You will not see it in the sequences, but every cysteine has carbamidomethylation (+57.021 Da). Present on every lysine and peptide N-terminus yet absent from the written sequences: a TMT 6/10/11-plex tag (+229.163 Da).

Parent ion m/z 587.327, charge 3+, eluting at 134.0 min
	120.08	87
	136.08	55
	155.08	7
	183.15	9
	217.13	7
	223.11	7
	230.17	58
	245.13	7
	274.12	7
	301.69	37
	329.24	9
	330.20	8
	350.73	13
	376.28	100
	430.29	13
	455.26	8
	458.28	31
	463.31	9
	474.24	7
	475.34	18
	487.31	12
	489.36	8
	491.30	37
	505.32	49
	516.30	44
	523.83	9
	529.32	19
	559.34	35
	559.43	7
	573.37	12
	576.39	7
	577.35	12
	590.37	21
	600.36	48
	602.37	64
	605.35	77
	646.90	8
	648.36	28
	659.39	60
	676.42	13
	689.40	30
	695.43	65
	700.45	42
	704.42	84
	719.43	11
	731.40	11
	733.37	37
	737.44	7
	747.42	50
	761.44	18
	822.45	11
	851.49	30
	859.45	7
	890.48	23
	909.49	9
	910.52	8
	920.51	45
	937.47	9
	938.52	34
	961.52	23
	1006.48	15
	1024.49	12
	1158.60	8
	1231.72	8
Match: VEFVFSYGPEK (99%)
Modified residues: only the fixed ones; Elemental formula: C79[13C]8H128N14[15N]2O22; Cleavages seen: 10 of 10; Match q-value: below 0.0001; Measured neutral mass: 1758.959 Da; Order not shown by the fragments: none
Assigned peaks: 376.28 [y1], 505.32 [y2], 602.37 [y3], 301.69 [y3(2+)], 659.39 [y4], 330.20 [y4(2+)], 822.45 [y5], 909.49 [y6], 329.24 [b1], 458.28 [b2], 605.35 [b3], 704.42 [b4], 851.49 [b5], 938.52 [b6], 1158.60 [b8], 487.31 [y2-H2O], 920.51 [b6-H2O], 430.29 [a2], 577.35 [a3], 676.42 [a4], 910.52 [a6], 155.08 [int GP], 120.08 [immonium F], 136.08 [immonium Y], 230.17 [cleaved tag]
Further peaks fit a co-eluting peptide: MSSILEAVPQVK (3+), giving 475.34 [y2], 648.36 [b4], 700.45 [y4], 761.44 [b5], 890.48 [b6], 961.52 [b7]

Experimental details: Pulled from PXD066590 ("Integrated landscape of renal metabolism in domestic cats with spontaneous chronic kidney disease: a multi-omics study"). The sample was sourced from Felis catus. Sample conditions: material: kidney medulla. Proteins were proteolysed with trypsin. Run on Orbitrap Fusion Lumos.